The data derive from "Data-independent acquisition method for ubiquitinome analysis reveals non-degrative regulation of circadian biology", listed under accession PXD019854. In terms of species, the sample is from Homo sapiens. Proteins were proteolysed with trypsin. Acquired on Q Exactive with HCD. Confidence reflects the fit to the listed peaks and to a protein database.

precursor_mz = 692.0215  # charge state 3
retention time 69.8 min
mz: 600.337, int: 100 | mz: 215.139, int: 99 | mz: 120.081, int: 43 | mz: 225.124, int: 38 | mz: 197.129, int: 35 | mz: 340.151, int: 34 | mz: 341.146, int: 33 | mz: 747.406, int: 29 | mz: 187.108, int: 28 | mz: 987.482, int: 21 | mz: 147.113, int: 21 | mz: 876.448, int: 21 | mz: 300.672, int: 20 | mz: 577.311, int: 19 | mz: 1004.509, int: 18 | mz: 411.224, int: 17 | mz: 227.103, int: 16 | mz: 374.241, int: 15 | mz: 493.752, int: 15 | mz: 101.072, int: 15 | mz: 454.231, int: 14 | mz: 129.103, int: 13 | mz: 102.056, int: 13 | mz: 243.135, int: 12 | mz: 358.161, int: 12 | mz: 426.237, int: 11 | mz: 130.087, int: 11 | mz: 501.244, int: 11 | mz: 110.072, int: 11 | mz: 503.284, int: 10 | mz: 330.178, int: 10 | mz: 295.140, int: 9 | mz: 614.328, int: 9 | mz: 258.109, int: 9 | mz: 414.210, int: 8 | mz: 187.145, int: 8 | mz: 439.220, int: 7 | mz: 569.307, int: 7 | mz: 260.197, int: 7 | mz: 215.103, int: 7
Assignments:
  147.113 y1 +K
  260.197 y2 +I
  374.241 y3 +N
  503.284 y4 +E
  600.337 y5 +P
  300.672 y5^2+
  747.406 y6 +F
  876.448 y7 +E
  1004.509 y8 +Q
  243.135 b2 +EL
  358.161 b3 +D
  129.103 y1-H2O
  130.087 y1-NH3
  987.482 y8-NH3
  493.752 y8-H2O^2+
  225.124 b2-H2O
  340.151 b3-H2O
  439.220 b4-H2O
  102.056 a1
  215.139 a2
  187.108 int. VS
  215.103 int. DV
  227.103 int. PE
  258.109 int. QE
  330.178 int. SK(gg)
  341.146 int. PEN
  414.210 int. K(gg)NG
  454.231 int. PENI
  501.244 int. SK(gg)NG
  101.072 immonium Q
  120.081 immonium F
Peptide matches:
1. ELDVSK(gg)NGIQEFPENIK | 99%
Mods: a diglycine remnant of ubiquitin on K6
Calculated mass: 2073.0378 Da
Mass error: +2.3 ppm
Share of listed intensity explained: 85%
Precursor neutral mass: 2073.043 Da
Residues the ladder does not order: E1-L2, V4-I9